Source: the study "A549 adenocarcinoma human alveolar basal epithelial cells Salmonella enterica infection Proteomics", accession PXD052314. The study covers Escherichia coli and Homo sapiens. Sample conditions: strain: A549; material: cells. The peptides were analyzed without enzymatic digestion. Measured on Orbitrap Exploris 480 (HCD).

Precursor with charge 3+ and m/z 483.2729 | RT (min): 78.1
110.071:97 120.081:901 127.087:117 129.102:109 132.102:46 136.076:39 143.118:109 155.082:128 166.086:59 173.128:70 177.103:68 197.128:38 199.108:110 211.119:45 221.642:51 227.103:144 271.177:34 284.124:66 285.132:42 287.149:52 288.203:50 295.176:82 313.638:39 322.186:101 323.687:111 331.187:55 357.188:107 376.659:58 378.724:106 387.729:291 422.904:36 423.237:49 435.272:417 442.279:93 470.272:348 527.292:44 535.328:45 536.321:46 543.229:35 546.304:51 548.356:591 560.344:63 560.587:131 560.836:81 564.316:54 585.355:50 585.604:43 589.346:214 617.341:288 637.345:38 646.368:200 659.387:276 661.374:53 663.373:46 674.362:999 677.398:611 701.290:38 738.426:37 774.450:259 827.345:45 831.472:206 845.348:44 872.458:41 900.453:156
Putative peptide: ARELFGPELFRL - 0.99
Modified residues: none | Molecular formula: C68H106N18O17 | Error: -1.0 ppm | Cleavages seen: 9 of 11 | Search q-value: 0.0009 | Observed mass: 1446.797 Da | Order not shown by the fragments: A1-E3
Matched peaks: 674.362 -> b6 | 120.081 -> imm. F | 677.398 -> y5 | 548.356 -> y4 | 435.272 -> y3 | 470.272 -> b4 | 387.729 -> y6^2+ | 617.341 -> b5 | 659.387 -> y5-H2O | 774.450 -> y6 | 589.346 -> a5 | 831.472 -> y7 | 646.368 -> a6 | 900.453 -> b8 | 227.103 -> internal-PE | 155.082 -> internal-GP | 127.087 -> internal-GP-CO | 199.108 -> internal-PE-CO | 357.188 -> b3 | 378.724 -> y6-H2O^2+ | 442.279 -> a4 | 284.124 -> internal-GPE | 546.304 -> internal-RELF | 288.203 -> y2 | 132.102 -> y1 | 211.119 -> b2-NH3 | 872.458 -> a8 | 271.177 -> y2-NH3